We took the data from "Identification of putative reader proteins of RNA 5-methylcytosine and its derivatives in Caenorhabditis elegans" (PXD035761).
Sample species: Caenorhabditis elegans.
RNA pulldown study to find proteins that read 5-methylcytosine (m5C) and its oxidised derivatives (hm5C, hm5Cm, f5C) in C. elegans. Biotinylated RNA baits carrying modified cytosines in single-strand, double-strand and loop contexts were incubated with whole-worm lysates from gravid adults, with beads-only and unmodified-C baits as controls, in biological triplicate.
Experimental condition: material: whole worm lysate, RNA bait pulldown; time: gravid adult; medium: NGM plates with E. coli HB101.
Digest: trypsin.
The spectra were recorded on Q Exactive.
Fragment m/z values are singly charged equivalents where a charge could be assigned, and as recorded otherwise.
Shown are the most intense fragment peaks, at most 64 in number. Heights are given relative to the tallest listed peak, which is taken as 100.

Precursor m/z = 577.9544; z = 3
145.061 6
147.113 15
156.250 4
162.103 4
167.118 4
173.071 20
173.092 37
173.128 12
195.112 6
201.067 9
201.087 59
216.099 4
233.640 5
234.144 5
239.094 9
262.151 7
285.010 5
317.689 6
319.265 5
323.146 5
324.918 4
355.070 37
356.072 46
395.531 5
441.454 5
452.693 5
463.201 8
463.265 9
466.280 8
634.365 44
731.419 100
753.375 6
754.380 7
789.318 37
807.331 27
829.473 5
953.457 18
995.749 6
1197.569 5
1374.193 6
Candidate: SREESMSPPPPAPPPR
Probability correct: 0.90
Elemental formula: C74H118N22O24S
Monoisotopic mass: 1730.8410 Da
Precursor error: +0.2 ppm
Matched intensity: 39%
Taxon: Caenorhabditis elegans
Observed mass: 1730.841 Da
Residues the ladder does not order: S1-S7, P11-A12, P13-R16
Peak assignments:
145.061 6 unknown
147.113 15 unknown
156.250 4 unknown
162.103 4 unknown
167.118 4 unknown
173.071 20 unknown
173.092 37 unknown
173.128 12 unknown
195.112 6 unknown
201.067 9 unknown
201.087 59 unknown
216.099 4 unknown
233.640 5 y4++
234.144 5 unknown
239.094 9 unknown
262.151 7 unknown
285.010 5 unknown
317.689 6 y6++
319.265 5 unknown
323.146 5 unknown
324.918 4 unknown
355.070 37 unknown
356.072 46 unknown
395.531 5 unknown
441.454 5 unknown
452.693 5 b8++
463.201 8 unknown
463.265 9 y9++
466.280 8 y4
634.365 44 y6
731.419 100 y7
753.375 6 unknown
754.380 7 unknown
789.318 37 b7-H2O
807.331 27 b7
829.473 5 unknown
953.457 18 unknown
995.749 6 unknown
1197.569 5 unknown
1374.193 6 unknown